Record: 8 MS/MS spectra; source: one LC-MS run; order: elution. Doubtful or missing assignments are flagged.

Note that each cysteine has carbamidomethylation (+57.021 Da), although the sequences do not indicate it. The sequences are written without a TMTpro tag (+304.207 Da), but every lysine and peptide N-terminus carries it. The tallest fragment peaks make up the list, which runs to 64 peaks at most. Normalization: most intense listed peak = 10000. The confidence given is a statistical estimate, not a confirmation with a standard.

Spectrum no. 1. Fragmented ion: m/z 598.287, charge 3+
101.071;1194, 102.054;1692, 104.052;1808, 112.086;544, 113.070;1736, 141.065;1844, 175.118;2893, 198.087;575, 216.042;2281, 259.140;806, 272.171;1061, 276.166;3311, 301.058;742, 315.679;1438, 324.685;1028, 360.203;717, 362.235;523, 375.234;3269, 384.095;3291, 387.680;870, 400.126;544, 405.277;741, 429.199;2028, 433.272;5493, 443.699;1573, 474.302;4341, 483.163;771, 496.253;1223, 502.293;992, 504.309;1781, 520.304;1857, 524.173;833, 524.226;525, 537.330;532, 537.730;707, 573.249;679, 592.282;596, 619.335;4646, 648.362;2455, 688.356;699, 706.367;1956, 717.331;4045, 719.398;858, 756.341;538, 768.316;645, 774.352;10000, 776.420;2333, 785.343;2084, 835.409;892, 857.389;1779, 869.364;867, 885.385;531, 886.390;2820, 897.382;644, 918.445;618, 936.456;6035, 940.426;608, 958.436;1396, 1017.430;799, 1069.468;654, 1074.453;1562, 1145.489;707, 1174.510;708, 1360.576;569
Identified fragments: {"101.07": "Q immonium", "104.05": "M immonium", "112.09": "R-NH3 immonium", "175.12": "y1", "216.04": "Y(ph) immonium", "272.17": "y2", "362.24": "b1", "405.28": "a2", "433.27": "b2", "443.70": "y7++", "502.29": "b3-H2O", "520.30": "b3", "537.73": "y9++", "573.25": "y10++", "592.28": "parent-H2O+++", "648.36": "b4", "719.40": "b5", "768.32": "y6-NH3", "776.42": "b6", "785.34": "y6", "869.36": "y7-NH3", "886.39": "y7", "1017.43": "y8", "1074.45": "y9", "1145.49": "y10", "1360.58": "y12"}
Sequence: GASQAGMTGY(ph)GRPR, 0.99
Modifications: phosphorylation on Y10 | Formula: C65[13C]7H119N22[15N]2O25PS | Calculated monoisotopic mass: 1791.8412 Da | Protein match: Transgelin (TAGLN, Q01995) | Protein's organism: Homo sapiens

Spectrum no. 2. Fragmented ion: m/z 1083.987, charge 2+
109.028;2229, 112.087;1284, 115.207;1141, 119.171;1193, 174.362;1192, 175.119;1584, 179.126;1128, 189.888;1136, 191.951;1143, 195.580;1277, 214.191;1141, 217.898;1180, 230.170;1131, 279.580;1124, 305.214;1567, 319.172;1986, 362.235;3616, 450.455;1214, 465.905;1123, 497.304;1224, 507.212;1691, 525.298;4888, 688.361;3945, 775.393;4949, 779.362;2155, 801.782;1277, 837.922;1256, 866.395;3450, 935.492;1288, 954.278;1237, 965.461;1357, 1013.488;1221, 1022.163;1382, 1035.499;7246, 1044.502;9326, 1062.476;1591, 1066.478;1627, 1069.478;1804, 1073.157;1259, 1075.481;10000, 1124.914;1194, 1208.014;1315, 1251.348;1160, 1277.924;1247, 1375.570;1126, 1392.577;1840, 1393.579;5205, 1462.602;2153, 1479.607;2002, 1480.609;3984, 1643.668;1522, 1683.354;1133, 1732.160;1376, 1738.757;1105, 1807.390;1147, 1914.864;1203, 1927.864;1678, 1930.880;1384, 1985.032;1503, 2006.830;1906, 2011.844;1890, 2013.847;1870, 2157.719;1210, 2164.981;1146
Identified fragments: {"112.09": "R-NH3 immonium", "175.12": "y1", "305.21": "intact tag", "319.17": "y3", "362.24": "b1", "497.30": "a2", "525.30": "b2", "688.36": "b3", "775.39": "b4", "779.36": "y9", "866.40": "y10", "965.46": "y11", "1075.48": "parent-NH3++", "1392.58": "y14", "1479.61": "y15"}
Sequence: GYYSPY(ph)SVSGSGSTAGSR, 0.95
Modifications: phosphorylation on Y6 | Formula: C84[13C]7H137N22[15N]2O35P | Calculated monoisotopic mass: 2165.9591 Da | Protein match: Plectin (PLEC, Q15149) | Protein's organism: Homo sapiens

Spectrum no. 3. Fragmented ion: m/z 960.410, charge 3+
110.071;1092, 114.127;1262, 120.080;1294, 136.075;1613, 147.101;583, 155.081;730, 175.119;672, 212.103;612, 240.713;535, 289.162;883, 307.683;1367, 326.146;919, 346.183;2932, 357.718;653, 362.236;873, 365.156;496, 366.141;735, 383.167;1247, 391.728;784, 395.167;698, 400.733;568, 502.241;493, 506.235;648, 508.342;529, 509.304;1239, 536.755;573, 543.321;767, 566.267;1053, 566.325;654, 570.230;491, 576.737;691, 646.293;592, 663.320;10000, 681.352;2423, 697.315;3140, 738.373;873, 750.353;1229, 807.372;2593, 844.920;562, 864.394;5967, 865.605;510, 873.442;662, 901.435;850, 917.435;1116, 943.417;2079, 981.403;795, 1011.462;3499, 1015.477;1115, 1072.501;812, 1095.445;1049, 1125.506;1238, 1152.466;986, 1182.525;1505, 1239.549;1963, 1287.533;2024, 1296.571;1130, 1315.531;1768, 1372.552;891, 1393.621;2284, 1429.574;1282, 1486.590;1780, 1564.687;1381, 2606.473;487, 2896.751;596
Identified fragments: {"120.08": "F immonium", "136.08": "Y immonium", "155.08": "internal-GP", "175.12": "y1", "212.10": "internal-GGP", "289.16": "y3", "346.18": "y4", "362.24": "b1", "383.17": "internal-PGGGN", "506.24": "y11++", "509.30": "b2", "566.27": "y6", "566.33": "b3", "646.29": "y7-NH3", "663.32": "y7", "681.35": "b4", "697.32": "y16++", "738.37": "b5", "750.35": "y8", "807.37": "y9", "864.39": "y10", "981.40": "b6", "1011.46": "y11", "1095.45": "b7", "1125.51": "y12", "1152.47": "b8", "1182.53": "y13", "1239.55": "y14", "1287.53": "a9", "1296.57": "y15", "1315.53": "b9", "1372.55": "b10", "1393.62": "y16", "1429.57": "b11", "1486.59": "b12", "1564.69": "y19"}
Sequence: GFGDGY(ph)NGYGGGPGGGNFGGSPGYGGGR, 0.70; alternatively GFGDGYNGY(ph)GGGPGGGNFGGSPGYGGGR, 0.25
Protein match: Heterogeneous nuclear ribonucleoproteins A2/B1 (HNRNPA2B1, P22626) | Protein's organism: Homo sapiens

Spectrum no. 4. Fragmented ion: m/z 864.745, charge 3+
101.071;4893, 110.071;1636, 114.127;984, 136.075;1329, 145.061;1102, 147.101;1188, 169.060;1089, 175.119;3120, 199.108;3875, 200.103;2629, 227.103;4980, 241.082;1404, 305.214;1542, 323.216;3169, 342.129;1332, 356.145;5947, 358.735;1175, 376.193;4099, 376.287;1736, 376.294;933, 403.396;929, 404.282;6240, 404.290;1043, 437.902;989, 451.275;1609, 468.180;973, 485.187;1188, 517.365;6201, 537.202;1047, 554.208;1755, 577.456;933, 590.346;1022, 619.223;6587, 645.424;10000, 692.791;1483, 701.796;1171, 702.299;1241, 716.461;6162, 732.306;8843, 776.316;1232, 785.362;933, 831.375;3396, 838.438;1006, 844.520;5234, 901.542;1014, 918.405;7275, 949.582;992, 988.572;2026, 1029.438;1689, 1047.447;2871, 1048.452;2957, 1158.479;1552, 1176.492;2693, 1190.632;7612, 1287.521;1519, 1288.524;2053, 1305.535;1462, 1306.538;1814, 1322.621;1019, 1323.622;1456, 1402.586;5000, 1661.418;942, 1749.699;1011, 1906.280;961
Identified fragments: {"101.07": "Q immonium", "136.08": "Y immonium", "145.06": "internal-GS", "175.12": "y1", "199.11": "internal-PE-CO", "200.10": "internal-QA", "227.10": "internal-PE", "305.21": "intact tag", "342.13": "internal-DPE", "356.15": "internal-PEE", "376.19": "y3", "376.29": "a1", "404.28": "b1", "485.19": "internal-PEEE", "517.37": "b2", "619.22": "y4", "645.42": "b3", "692.79": "y11-H2O++", "701.80": "y11++", "702.30": "y11++ M+1", "716.46": "b4", "732.31": "y5", "831.38": "y6", "844.52": "b5", "901.54": "b6", "918.41": "y7", "988.57": "b7", "1029.44": "y8-H2O", "1047.45": "y8", "1048.45": "y8 M+1", "1158.48": "y9-H2O", "1176.49": "y9", "1190.63": "b9", "1287.52": "y10-H2O", "1288.52": "y10-H2O M+1", "1305.54": "y10", "1306.54": "y10 M+1", "1402.59": "y11"}
Sequence: VLQAQGSSDPEEESVLY(ph)SNR, 0.99
Modifications: phosphorylation on Y17 | Formula: C100[13C]7H172N27[15N]2O43P | Calculated monoisotopic mass: 2591.2077 Da | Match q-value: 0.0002 | Protein match: Mitochondrial import receptor subunit TOM34 (TOMM34, Q15785) | Protein's organism: Homo sapiens

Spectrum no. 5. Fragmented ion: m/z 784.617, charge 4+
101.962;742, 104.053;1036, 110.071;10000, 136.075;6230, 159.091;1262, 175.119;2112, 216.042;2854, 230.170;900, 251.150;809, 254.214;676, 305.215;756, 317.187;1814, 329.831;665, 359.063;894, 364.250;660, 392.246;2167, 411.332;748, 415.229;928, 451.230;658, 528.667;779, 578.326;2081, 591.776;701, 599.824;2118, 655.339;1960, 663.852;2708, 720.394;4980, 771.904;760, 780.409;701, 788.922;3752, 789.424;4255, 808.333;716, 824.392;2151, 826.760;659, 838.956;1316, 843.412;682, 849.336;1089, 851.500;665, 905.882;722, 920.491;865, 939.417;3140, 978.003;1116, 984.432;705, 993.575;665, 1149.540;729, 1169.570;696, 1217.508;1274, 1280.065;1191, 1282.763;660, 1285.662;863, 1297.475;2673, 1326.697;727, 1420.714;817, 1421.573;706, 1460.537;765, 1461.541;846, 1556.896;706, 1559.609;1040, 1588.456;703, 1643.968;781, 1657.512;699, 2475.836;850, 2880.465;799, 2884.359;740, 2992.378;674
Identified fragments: {"104.05": "M immonium", "110.07": "H immonium", "136.08": "Y immonium", "159.09": "W immonium", "175.12": "y1", "216.04": "Y(ph) immonium", "251.15": "internal-HL", "305.22": "intact tag", "359.06": "internal-DY(ph)", "364.25": "a1", "392.25": "b1", "451.23": "y3", "578.33": "b2", "599.82": "y7++", "655.34": "y8-NH3++", "663.85": "y8++", "720.39": "y9++", "780.41": "y10-NH3++", "788.92": "y10++", "789.42": "y10++ M+1", "824.39": "b4", "939.42": "b5", "1297.48": "b7", "1326.70": "y8", "1460.54": "b8", "1461.54": "b8 M+1", "1559.61": "b9"}
Sequence: SWMDDY(ph)DYVHLQGKEEFER, 0.75; alternatively SWMDDYDY(ph)VHLQGKEEFER, 0.25
Protein match: Enhancer of filamentation 1 (NEDD9, Q14511) | Protein's organism: Homo sapiens

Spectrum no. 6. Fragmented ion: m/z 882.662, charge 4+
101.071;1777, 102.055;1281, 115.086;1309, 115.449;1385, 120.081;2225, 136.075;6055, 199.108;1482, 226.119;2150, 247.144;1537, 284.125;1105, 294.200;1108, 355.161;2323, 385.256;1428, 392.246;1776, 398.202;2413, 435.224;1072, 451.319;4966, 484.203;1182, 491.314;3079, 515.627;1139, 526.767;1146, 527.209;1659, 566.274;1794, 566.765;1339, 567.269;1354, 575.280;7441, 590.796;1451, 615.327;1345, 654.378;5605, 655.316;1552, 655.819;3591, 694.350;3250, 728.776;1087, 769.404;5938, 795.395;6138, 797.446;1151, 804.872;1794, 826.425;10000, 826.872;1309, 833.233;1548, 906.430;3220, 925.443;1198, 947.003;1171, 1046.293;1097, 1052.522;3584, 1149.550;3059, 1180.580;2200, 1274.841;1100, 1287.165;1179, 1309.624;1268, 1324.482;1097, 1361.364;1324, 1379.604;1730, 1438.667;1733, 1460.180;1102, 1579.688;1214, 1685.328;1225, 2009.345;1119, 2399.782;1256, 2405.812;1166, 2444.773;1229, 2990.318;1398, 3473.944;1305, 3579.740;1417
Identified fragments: {"101.07": "Q immonium", "102.06": "E immonium", "120.08": "F immonium", "136.08": "Y immonium", "226.12": "internal-PQ", "247.14": "internal-FV", "284.13": "internal-GPE", "355.16": "internal-PEQ", "392.25": "b1", "398.20": "y3++", "435.22": "internal-STFV", "451.32": "y1", "484.20": "internal-PEQE", "491.31": "b2", "566.27": "y6-H2O++", "566.77": "y6-NH3++", "567.27": "y6-NH3++ M+1", "575.28": "y6++", "654.38": "b3", "694.35": "y2", "769.40": "b4", "795.40": "y3", "826.43": "b5", "906.43": "y4-H2O", "1052.52": "b7", "1149.55": "y6", "1180.58": "b8", "1309.62": "b9", "1379.60": "y8", "1438.67": "b10"}
Sequence: SVYDGPEQEEYSTFVIDDPQETY(ph)K, 0.99
Modifications: phosphorylation on Y23 | Formula: C142[13C]14H230N29[15N]4O57P | Calculated monoisotopic mass: 3526.6202 Da | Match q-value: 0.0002 | Protein match: Ras GTPase-activating protein 3 (RASA3, Q14644) | Protein's organism: Homo sapiens

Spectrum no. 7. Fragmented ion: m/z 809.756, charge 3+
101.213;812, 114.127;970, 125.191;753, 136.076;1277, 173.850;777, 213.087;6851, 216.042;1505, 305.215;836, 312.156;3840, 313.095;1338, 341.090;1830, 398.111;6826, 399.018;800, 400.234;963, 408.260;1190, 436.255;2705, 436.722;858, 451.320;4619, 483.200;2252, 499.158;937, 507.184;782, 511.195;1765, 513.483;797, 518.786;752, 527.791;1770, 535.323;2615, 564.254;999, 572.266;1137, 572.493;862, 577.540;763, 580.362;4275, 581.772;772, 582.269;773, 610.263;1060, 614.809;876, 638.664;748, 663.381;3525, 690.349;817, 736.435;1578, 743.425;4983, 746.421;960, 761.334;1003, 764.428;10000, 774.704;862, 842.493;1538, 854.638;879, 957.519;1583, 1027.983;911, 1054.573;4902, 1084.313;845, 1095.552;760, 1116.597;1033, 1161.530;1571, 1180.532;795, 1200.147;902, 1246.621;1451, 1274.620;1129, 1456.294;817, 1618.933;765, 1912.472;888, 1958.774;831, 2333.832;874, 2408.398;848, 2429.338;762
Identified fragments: {"136.08": "Y immonium", "213.09": "internal-PD", "216.04": "Y(ph) immonium", "305.22": "intact tag", "312.16": "internal-VPD", "313.10": "internal-PY(ph)-CO", "341.09": "internal-PY(ph)", "398.11": "internal-PY(ph)G", "408.26": "a1", "436.26": "b1", "451.32": "y1", "499.16": "internal-TPY(ph)G", "511.20": "internal-PY(ph)GI", "518.79": "y6-H2O++", "527.79": "y6++", "535.32": "b2", "580.36": "y2", "610.26": "internal-PY(ph)GIV", "663.38": "b3", "736.44": "a4", "743.43": "y3", "746.42": "b4-H2O", "764.43": "b4", "842.49": "y4", "957.52": "y5", "1054.57": "y6", "1161.53": "b7", "1246.62": "a8", "1274.62": "b8"}
Sequence: MVQTPY(ph)GIVPDVYEK, 0.99
Modifications: phosphorylation on Y6 | Formula: C96[13C]14H174N19[15N]4O33PS | Calculated monoisotopic mass: 2426.2454 Da | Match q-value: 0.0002 | Protein match: Dual specificity protein phosphatase 14 (DUSP14, O95147) | Protein's organism: Homo sapiens

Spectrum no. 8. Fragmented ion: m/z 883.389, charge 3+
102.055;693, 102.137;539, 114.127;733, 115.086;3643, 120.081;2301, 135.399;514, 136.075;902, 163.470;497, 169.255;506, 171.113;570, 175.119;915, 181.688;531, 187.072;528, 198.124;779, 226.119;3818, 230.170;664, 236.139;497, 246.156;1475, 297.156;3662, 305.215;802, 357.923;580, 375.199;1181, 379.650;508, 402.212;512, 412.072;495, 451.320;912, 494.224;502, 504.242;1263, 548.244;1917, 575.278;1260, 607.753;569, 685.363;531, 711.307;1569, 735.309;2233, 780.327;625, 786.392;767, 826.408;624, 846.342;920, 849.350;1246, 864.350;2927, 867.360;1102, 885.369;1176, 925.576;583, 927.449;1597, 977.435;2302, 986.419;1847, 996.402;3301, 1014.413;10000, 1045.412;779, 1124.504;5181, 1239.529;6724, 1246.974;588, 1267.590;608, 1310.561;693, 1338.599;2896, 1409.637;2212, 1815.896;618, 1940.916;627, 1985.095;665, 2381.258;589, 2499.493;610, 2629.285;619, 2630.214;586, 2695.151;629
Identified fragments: {"102.06": "E immonium", "120.08": "F immonium", "136.08": "Y immonium", "171.11": "internal-AV", "175.12": "y1", "198.12": "internal-PQ-CO", "226.12": "internal-PQ", "246.16": "y2", "297.16": "internal-PQA", "305.22": "intact tag", "375.20": "y3", "504.24": "y4", "548.24": "b1", "575.28": "y5", "711.31": "b2", "735.31": "y6", "780.33": "b3-H2O", "846.34": "y7-H2O", "864.35": "y7", "867.36": "b4-H2O", "885.37": "b4", "977.44": "y8", "986.42": "a5", "996.40": "b5-H2O", "1014.41": "b5", "1124.50": "y9", "1239.53": "b7", "1310.56": "b8", "1338.60": "y11", "1409.64": "b9"}
Sequence: Y(ph)YSSEPQAVDFLECAEEAR, 0.80; alternatively YY(ph)SSEPQAVDFLECAEEAR, 0.20
Protein match: Plasminogen activator inhibitor 2 (SERPINB2, P05120) | Protein's organism: Homo sapiens

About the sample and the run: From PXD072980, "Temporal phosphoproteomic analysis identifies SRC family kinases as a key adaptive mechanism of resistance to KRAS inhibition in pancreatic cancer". The origin of the sample is Homo sapiens. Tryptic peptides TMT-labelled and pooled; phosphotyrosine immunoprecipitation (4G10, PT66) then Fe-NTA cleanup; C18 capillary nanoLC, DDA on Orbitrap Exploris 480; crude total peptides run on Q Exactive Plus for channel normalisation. The sample: strain: SU.86.86; material: pancreatic cancer cells. Proteins were subjected to digestion with trypsin. The measurements used Orbitrap Exploris 480 as the mass spectrometer and HCD for fragmentation.